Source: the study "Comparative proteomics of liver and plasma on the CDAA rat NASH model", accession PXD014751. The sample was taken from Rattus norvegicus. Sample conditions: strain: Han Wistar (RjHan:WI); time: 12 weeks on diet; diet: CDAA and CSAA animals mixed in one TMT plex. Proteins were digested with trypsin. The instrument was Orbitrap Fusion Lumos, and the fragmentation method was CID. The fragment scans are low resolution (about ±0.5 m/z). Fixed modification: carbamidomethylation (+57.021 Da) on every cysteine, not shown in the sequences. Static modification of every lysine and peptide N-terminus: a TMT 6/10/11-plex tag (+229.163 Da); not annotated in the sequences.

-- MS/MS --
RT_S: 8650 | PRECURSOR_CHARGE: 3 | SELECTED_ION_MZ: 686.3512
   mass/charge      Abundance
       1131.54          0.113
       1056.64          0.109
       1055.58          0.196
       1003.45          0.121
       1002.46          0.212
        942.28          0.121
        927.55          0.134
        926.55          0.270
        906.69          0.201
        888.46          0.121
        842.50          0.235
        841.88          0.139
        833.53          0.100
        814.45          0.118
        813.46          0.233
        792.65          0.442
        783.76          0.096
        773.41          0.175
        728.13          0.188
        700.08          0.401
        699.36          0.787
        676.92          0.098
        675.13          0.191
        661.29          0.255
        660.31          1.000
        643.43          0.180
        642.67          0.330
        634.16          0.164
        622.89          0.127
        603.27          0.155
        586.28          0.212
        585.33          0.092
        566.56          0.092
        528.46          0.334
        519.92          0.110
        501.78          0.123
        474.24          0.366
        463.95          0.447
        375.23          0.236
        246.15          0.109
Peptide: NQNINLENN[+0.9840]LGEVEAR - almost certain, 98%
Modifications: deamidation on N9 | Molecular formula: C82[13C]4H142N25[15N]O32 | Error: -3.4 ppm | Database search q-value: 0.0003 | Neutral mass: 2056.032 Da | Order taken from the database: N1-N3, I4-N5
Ion assignments:
246.15,y2
375.23,y3
474.24,y4
603.27,y5
660.31,y6
773.41,y7
888.46,y8
1002.46,y9
501.78,y9++
1131.54,y10
566.56,y10++
622.89,y11++
586.28,b3
813.46,b5
926.55,b6
463.95,b6++
1055.58,b7
528.46,b7++
642.67,b9++
792.65,b12++
841.88,b13++
906.69,b14++
942.28,b15++
585.33,b8++ or y5-H2O
699.36,b4 or b10++
661.29,y6 M+1
814.45,b5 M+1
927.55,b6 M+1
1003.45,y9 M+1
1056.64,b7 M+1